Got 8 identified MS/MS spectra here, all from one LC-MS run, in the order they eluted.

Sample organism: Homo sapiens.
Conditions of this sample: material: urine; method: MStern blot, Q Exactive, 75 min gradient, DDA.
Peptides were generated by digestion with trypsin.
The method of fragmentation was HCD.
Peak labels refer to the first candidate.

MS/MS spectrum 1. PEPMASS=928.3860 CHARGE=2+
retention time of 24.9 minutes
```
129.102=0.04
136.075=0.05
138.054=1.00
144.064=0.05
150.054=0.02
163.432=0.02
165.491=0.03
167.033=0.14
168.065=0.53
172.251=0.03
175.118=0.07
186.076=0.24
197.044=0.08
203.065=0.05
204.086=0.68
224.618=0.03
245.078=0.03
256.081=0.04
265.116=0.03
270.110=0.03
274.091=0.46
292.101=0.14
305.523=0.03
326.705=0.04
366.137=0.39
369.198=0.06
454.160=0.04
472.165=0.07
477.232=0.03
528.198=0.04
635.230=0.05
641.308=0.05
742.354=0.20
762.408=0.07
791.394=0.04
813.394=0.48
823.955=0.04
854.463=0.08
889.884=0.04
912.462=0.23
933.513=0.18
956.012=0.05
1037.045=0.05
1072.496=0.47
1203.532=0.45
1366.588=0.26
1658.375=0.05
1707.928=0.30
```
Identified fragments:
175.118 → y1 +R
369.198 → y3 +GH
641.308 → y6 +NSA
742.354 → y7 +T
813.394 → y8 +A
912.462 → y9 +V
1072.496 → y10 +C[+57.0215]
1203.532 → y11 +M
1366.588 → y12 +Y
203.065 → b2 +SD
472.165 → b5-H2O
635.230 → b6-H2O
136.075 → imm(Y)
Sequence: SDEGTYMC[+57.0215]VATNSAGHR
Confidence: 0.99
Theoretical neutral mass: 1854.7625 Da; Matched intensity: 33%; From protein: Roundabout homolog 4 (ROBO4, Q8WZ75)

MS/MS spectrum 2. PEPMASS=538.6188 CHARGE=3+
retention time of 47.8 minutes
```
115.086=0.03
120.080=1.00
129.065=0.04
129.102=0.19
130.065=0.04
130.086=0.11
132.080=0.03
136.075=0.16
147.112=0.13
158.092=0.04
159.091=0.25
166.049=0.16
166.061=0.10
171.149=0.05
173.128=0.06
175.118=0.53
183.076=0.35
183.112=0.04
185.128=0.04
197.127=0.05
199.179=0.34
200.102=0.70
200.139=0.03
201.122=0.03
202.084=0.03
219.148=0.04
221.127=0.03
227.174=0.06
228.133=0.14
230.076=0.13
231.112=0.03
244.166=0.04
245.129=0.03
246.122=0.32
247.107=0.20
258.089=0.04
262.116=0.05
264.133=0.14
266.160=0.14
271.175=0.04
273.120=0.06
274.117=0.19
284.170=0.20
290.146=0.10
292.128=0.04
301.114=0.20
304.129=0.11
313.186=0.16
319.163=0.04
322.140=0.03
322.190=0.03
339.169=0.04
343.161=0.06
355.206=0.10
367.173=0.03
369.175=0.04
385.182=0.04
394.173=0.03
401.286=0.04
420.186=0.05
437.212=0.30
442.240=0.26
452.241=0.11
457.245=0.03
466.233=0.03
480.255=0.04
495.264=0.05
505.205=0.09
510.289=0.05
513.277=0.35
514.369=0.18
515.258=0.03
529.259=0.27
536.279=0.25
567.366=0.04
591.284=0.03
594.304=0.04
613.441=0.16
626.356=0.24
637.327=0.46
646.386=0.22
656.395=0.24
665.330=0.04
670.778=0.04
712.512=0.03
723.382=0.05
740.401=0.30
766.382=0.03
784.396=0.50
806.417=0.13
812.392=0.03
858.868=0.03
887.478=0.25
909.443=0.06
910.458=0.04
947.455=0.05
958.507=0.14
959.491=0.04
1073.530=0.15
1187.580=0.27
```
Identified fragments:
147.112 → y1 +K
284.170 → y2 +H
355.206 → y3 +A
442.240 → y4 +S
513.277 → y5 +A
626.356 → y6 +L
740.401 → y7 +N
887.478 → y8 +F
958.507 → y9 +A
1073.530 → y10 +D
1187.580 → y11 +N
200.102 → b2 +AQ
313.186 → b3 +I
129.102 → y1-H2O
130.086 → y1-NH3
266.160 → y2-H2O
495.264 → y5-H2O
723.382 → y7-NH3
183.076 → b2-NH3
637.327 → b6-H2O
185.128 → internal LA
199.179 → internal II-CO
200.139 → internal IN-CO
227.174 → internal II
228.133 → internal IN
230.076 → internal ND
262.116 → internal FN
301.114 → internal NDA
343.161 → internal IND
367.173 → internal ASAH
120.080 → imm(F)
Sequence: AQIINDAFNLASAHK at M+1
Confidence: 0.90
Theoretical neutral mass: 1611.8369 Da; Matched intensity: 50%; From protein: Aminopeptidase N (ANPEP, P15144)

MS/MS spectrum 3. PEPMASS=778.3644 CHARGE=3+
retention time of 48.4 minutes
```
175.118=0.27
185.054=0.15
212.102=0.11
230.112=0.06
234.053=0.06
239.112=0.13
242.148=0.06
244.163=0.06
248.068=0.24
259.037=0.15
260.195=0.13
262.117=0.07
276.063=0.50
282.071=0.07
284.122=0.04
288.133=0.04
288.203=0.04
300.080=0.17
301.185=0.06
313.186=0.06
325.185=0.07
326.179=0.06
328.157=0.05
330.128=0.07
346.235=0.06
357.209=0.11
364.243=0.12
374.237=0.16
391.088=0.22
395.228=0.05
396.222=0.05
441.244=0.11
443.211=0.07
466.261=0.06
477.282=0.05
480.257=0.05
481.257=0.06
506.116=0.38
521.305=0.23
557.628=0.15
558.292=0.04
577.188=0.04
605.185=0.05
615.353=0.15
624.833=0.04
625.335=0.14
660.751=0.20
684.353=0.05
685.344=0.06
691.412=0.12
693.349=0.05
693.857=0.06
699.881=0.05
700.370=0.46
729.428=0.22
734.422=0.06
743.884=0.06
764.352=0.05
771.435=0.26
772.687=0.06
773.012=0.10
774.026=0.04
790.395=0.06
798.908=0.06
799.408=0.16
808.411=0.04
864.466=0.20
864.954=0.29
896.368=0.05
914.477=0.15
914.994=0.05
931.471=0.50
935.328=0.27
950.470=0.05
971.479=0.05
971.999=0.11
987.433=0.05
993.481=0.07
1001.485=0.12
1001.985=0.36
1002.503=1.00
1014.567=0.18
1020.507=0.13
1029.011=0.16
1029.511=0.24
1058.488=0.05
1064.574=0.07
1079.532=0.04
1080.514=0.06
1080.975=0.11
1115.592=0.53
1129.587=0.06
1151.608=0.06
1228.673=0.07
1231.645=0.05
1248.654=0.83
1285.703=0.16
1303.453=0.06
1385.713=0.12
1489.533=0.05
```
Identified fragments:
260.195 → y2 +IK
374.237 → y3 +N
521.305 → y4 +F
691.412 → y6 +GI
1064.574 → y10
1151.608 → y11 +S
1248.654 → y12 +P
624.833 → y12²⁺
1385.713 → y13 +H
693.349 → y13²⁺
743.884 → y14²⁺ +T
808.411 → y15²⁺ +Q[+0.9840]
864.954 → y16²⁺ +L
914.477 → y17²⁺ +V
971.999 → y18²⁺ +D
1029.511 → y19²⁺ +D
276.063 → b2 +DC[+57.0215]
391.088 → b3 +D
506.116 → b4 +D
605.185 → b5 +V
357.209 → y3-NH3
1231.645 → y12-NH3
684.353 → y13-H2O²⁺
799.408 → y15-H2O²⁺
1020.507 → y19-H2O²⁺
248.068 → a2
577.188 → a5
772.687 → precursor-NH3³⁺
330.128 → internal DDV
443.211 → internal DDVL
Sequence: DC[+57.0215]DDVLQ[+0.9840]THPSGTQSGIFNIK
Confidence: 0.98
Theoretical neutral mass: 2332.0641 Da; Matched intensity: 35%; From protein: Fibrinogen alpha chain (FGA, P02671)

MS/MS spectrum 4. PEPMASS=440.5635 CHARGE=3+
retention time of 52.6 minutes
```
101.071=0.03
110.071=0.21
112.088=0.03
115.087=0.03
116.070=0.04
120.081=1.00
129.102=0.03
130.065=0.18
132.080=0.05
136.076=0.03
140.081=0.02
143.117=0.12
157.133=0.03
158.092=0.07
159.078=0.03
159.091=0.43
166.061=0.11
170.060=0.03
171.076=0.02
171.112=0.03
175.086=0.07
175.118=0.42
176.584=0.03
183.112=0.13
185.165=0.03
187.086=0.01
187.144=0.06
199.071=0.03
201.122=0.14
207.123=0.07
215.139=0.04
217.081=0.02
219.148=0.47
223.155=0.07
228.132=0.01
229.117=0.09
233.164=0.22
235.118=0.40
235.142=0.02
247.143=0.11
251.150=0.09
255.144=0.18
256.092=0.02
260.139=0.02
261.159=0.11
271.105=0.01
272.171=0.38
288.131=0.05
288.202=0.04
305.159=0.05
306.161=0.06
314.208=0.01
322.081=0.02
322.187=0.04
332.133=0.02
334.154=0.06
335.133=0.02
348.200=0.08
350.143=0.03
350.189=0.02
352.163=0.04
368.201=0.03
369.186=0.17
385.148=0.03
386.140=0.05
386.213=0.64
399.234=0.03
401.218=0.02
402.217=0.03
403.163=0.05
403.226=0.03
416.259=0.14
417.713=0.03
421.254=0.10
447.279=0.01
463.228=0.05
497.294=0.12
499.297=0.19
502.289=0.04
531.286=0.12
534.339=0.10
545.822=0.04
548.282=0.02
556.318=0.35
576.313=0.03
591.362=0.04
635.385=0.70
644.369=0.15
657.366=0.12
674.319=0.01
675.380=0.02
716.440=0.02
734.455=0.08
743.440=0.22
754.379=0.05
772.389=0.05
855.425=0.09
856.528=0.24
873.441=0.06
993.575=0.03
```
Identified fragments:
175.118 → y1 +R
272.171 → y2 +P
386.213 → y3 +N
499.297 → y4 +I
556.318 → y5 +G
657.366 → y6 +T
772.389 → y7 +D
873.441 → y8 +T
261.159 → b2 +LF
548.282 → b4 +WT
158.092 → y1-NH3
255.144 → y2-NH3
368.201 → y3-H2O
369.186 → y3-NH3
754.379 → y7-H2O
855.425 → y8-H2O
233.164 → a2
143.117 → internal GI-CO
159.078 → internal TG
171.112 → internal GI
199.071 → internal TD-H2O
217.081 → internal TD
228.132 → internal IN
260.139 → internal WT-CO
288.131 → internal WT
306.161 → internal FW-CO
334.154 → internal FW
385.148 → internal WTD-H2O
403.163 → internal WTD
112.088 → imm(R-NH3)
120.081 → imm(F)
159.091 → imm(W)
Sequence: LFWTDTGINPR
Confidence: 0.99
Theoretical neutral mass: 1318.6670 Da; Matched intensity: 48%; From protein: Pro-epidermal growth factor (EGF, P01133)

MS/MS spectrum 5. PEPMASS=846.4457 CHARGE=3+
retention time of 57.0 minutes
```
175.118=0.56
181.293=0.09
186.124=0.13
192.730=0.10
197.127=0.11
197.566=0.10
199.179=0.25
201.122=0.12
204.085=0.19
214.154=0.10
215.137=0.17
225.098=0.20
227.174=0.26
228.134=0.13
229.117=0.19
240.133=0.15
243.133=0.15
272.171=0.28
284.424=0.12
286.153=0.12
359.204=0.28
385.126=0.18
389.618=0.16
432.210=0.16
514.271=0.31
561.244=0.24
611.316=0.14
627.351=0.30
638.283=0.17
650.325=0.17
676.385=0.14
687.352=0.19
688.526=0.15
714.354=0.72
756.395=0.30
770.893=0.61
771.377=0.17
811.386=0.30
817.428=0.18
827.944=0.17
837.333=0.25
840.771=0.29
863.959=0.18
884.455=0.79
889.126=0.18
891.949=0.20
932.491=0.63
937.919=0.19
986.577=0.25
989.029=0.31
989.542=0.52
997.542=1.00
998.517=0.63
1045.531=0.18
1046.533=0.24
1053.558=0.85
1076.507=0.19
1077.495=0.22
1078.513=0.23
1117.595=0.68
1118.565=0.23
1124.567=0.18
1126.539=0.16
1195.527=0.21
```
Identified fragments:
175.118 → y1 +R
272.171 → y2 +P
514.271 → y4 +NQ
627.351 → y5 +L
756.395 → y6 +E
884.455 → y7 +Q
997.542 → y8 +L
863.959 → y14²⁺
932.491 → y15²⁺ +H
989.029 → y16²⁺ +L
1053.558 → y17²⁺ +E
1117.595 → y18²⁺ +K
817.428 → y20³⁺ +SE
432.210 → b4
561.244 → b5 +E
811.386 → b7 +LH
650.325 → b11²⁺
714.354 → b12²⁺ +Q
770.893 → b13²⁺ +L
1124.567 → b19-H2O²⁺
840.771 → precursor-NH3³⁺
199.179 → internal LL-CO
215.137 → internal EL-CO
227.174 → internal LL
228.134 → internal LN
243.133 → internal EL
Sequence: SSEKELHRGFQQLLQELNQPR
Confidence: 0.99
Theoretical neutral mass: 2536.3146 Da; Matched intensity: 58%; From protein: Plasma serine protease inhibitor (SERPINA5, P05154)

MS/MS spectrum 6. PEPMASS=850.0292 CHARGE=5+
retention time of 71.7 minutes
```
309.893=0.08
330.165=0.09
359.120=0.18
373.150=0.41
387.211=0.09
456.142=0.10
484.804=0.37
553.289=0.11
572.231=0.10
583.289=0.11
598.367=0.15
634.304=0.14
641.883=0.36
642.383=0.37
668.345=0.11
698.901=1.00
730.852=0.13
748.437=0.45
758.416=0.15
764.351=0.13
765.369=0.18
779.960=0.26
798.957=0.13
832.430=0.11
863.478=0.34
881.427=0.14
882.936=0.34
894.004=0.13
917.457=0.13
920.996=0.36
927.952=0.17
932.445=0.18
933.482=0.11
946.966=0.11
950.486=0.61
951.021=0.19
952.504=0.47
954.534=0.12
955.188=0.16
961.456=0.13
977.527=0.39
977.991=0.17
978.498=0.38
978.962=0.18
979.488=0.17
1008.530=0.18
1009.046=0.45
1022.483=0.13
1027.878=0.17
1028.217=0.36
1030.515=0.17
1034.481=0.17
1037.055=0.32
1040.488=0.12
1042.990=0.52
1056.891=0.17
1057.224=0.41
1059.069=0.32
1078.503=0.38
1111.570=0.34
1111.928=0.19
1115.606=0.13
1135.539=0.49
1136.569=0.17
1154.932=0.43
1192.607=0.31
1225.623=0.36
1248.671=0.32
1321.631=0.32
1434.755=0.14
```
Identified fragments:
484.804 → y8²⁺
598.367 → y10²⁺ +NI
641.883 → y11²⁺ +S
698.901 → y12²⁺ +N
748.437 → y13²⁺ +V
798.957 → y14²⁺ +T
863.478 → y15²⁺ +E
920.996 → y16²⁺ +D
977.527 → y17²⁺ +I
1059.069 → y18²⁺ +Y
1115.606 → y19²⁺ +L
1027.878 → y26³⁺
1056.891 → y27³⁺ +S
359.120 → b3 +DNE
572.231 → b5 +NV
456.142 → b4-NH3
330.165 → internal SEL
642.383 → y11²⁺ 13C
1028.217 → y26³⁺ 13C
1057.224 → y27³⁺ 13C
Sequence: DNENVVNEYSSELEKHQLYIDETVNSNIPTNLRVLR at M+1
Confidence: 0.85
Close rivals: none of these, 0.15
Theoretical neutral mass: 4244.0986 Da; Matched intensity: 34%; From protein: Fibrinogen beta chain (FGB, P02675)

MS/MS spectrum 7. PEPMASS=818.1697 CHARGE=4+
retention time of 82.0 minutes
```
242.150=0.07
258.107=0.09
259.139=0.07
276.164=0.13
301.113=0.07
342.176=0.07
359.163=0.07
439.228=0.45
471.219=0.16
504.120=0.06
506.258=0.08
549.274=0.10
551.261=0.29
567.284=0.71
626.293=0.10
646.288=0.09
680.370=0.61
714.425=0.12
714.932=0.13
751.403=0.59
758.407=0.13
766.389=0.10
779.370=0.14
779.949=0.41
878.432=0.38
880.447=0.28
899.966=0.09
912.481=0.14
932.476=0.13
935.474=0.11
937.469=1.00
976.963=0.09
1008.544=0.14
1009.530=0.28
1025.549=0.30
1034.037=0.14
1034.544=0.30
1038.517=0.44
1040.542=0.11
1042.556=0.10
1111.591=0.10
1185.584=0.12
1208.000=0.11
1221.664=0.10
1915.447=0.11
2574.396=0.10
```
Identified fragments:
276.164 → y2 +TR
439.228 → y3 +Y
567.284 → y4 +Q
680.370 → y5 +L
751.403 → y6 +A
880.447 → y7 +E
937.469 → y8 +G
1038.517 → y9 +T
1185.584 → y10 +F
342.176 → b3 +NVQ
471.219 → b4 +E
912.481 → b8
1025.549 → b9 +I
899.966 → b15²⁺
259.139 → y2-NH3
549.274 → y4-H2O
1034.037 → b19-H2O²⁺
242.150 → internal LQ
258.107 → internal QE
506.258 → internal LQYT
1034.544 → b19-H2O²⁺ 13C
Sequence: NVQELKEAIKSLQWMAGGTFTGEALQYTR
Confidence: 0.99
Theoretical neutral mass: 3268.6550 Da; Matched intensity: 63%; From protein: Collagen alpha-1(VI) chain (COL6A1, P12109)

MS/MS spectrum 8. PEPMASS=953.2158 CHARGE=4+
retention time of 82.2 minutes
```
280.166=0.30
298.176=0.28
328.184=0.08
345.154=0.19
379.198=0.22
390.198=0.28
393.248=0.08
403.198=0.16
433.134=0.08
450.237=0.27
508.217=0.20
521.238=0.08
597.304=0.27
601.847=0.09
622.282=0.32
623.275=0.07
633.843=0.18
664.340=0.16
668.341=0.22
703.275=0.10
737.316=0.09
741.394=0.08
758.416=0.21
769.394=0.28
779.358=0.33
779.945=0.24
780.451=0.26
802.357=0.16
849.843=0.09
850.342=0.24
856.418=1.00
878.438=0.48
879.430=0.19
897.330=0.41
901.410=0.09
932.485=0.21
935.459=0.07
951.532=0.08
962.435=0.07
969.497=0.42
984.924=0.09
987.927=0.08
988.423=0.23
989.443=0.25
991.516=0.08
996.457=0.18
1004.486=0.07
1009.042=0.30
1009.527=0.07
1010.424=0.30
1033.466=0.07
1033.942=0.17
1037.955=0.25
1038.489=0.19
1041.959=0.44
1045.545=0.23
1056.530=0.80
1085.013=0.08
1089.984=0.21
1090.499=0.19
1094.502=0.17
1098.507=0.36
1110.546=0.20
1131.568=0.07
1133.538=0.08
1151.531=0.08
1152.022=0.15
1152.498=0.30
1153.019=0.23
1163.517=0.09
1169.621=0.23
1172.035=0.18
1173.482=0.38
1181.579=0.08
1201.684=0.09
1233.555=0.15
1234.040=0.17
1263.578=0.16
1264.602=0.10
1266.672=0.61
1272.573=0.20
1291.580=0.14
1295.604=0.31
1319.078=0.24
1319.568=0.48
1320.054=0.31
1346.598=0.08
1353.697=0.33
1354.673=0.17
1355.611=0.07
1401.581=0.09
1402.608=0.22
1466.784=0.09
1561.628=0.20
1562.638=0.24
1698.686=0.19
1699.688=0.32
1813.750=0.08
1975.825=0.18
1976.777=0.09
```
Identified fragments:
379.198 → y3 +MTK
450.237 → y4 +A
597.304 → y5 +F
668.341 → y6 +A
769.394 → y7 +T
856.418 → y8 +S
969.497 → y9 +I
1056.530 → y10 +S
1169.621 → y11 +L
1266.672 → y12 +P
633.843 → y12²⁺
1353.697 → y13 +S
1466.784 → y14 +L
996.457 → b8
1295.604 → b11 +LAD
984.924 → b17²⁺
1041.959 → b18²⁺ +N
1098.507 → b19²⁺ +I
1172.035 → b20²⁺ +F
403.198 → b4-H2O
1089.984 → b19-NH3²⁺
1163.517 → b20-NH3²⁺
1263.578 → b22-NH3²⁺
280.166 → internal LSP-H2O
298.176 → internal LSP
Sequence: FATTFYQHLADSKNDNDNIFLSPLSISTAFAMTK at M+1
Confidence: 0.90
Theoretical neutral mass: 3807.8454 Da; Matched intensity: 37%; From protein: Antithrombin-III (SERPINC1, P01008)